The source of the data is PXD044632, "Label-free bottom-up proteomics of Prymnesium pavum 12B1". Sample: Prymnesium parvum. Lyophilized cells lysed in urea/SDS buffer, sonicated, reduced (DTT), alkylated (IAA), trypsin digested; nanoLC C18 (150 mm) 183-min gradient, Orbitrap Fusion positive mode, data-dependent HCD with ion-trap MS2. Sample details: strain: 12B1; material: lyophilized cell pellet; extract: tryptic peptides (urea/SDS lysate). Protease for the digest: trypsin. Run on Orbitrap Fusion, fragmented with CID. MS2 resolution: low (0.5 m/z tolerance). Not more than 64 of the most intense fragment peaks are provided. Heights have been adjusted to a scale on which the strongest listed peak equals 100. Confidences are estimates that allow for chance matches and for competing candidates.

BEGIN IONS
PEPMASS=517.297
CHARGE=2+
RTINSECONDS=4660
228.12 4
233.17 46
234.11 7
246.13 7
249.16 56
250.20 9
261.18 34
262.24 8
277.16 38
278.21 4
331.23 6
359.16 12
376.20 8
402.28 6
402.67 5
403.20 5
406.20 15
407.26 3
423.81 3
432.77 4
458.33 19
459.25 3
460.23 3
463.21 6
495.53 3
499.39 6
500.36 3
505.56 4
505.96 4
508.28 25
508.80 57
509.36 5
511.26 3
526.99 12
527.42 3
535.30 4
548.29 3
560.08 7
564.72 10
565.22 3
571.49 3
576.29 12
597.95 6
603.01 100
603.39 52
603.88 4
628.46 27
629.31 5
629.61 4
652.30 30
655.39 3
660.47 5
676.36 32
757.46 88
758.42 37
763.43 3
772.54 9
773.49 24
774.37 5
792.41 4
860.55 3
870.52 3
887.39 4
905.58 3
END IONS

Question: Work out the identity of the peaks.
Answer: {"y4": 458.33, "y6 +GL": 628.46, "y7 +E": 757.46, "y8 +I": 870.52, "b2 +YI": 277.16, "b3 +E": 406.20, "b4 +G": 463.21, "b5 +L": 576.29, "b6-H2O": 655.39, "a2": 249.16, "a5": 548.29, "p-H2O(2+)": 508.28, "b3+i": 407.26, "y4+i": 459.25, "y6+i": 629.31, "y7+i": 758.42}

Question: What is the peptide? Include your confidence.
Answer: YIEGLPTIK 99%

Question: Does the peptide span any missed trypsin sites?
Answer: No site was missed.

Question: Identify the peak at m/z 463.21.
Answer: The peak at m/z 463.21 is the ion b4, which here means the first 4 residues (YIEG), charge 1+.